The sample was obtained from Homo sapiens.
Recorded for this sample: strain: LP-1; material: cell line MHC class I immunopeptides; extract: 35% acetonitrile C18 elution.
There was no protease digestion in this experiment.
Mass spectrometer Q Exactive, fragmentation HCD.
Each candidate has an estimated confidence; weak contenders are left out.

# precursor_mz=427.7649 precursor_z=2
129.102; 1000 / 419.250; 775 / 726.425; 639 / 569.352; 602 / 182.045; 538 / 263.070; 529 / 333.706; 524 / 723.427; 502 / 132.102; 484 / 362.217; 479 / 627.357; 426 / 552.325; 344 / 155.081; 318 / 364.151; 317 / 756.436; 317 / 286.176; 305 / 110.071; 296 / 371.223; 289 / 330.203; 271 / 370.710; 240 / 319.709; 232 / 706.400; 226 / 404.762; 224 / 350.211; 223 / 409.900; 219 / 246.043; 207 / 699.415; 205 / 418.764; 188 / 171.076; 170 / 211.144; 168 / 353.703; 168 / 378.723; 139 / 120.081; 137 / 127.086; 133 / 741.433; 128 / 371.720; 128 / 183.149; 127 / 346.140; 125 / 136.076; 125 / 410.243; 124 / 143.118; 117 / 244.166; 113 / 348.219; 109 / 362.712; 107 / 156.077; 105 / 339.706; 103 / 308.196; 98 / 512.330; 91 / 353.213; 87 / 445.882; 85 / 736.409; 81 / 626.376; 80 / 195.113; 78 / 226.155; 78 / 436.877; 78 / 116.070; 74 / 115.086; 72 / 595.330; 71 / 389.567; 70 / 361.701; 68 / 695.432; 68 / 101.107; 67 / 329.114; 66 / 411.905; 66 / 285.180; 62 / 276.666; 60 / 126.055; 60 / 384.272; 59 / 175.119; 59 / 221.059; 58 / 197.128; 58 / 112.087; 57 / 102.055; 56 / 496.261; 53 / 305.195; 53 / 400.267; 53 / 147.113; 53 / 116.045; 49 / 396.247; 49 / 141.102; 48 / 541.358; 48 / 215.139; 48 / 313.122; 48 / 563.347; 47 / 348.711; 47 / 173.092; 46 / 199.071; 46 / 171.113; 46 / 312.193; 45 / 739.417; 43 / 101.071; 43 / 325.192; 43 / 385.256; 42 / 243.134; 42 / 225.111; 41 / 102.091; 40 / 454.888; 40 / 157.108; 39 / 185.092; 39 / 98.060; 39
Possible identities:
1. KVRAGGPGL, 99%
Chemical formula: C37H67N13O10; Theoretical neutral mass: 853.5134 Da; Explained intensity: 39%; Backbone bonds with an ion: 7 of 8; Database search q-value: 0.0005
Matched peaks: [(101.107, "a1"), (112.087, "imm(R-NH3)"), (132.102, "y1"), (171.113, "y2-H2O"), (211.144, "b2-NH3"), (276.666, "b6-NH3^2"), (285.180, "b6^2"), (286.176, "y3"), (325.192, "b7-NH3^2"), (333.706, "b7^2"), (353.213, "b8-H2O^2"), (353.703, "b8-NH3^2"), (362.217, "b8^2"), (384.272, "b3"), (419.250, "precursor-NH3^2"), (512.330, "b5"), (541.358, "a6"), (552.325, "b6-NH3"), (569.352, "b6"), (627.357, "y7"), (695.432, "a8"), (706.400, "b8-NH3"), (723.427, "b8"), (726.425, "y8")]